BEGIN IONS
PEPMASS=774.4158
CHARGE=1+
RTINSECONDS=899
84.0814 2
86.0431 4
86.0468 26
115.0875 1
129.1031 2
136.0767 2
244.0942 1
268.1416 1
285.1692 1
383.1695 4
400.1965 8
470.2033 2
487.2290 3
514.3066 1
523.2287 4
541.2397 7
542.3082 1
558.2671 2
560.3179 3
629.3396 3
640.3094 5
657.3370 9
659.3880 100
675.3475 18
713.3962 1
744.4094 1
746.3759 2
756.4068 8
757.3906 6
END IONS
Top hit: DGARSAVV
Match confidence: 98%
Mods: none | Calculated monoisotopic mass: 773.4032 Da | Error: +6.9 ppm | Share of listed intensity explained: 70% | Bond coverage: 6 of 7 | Taxon: Homo sapiens
Peak annotations: 244.0942 [b3], 285.1692 [int GAR], 383.1695 [b4-NH3], 400.1965 [b4], 470.2033 [b5-NH3], 487.2290 [b5], 514.3066 [y5-NH3], 541.2397 [b6-NH3], 558.2671 [b6], 629.3396 [a7], 640.3094 [b7-NH3], 657.3370 [b7], 659.3880 [y7], 756.4068 [prec-H2O], 757.3906 [prec-NH3]

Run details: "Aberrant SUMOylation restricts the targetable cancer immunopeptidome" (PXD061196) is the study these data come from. Taxon: Homo sapiens. No digest: the peptides were measured without adding a protease. Acquired on Q Exactive with HCD.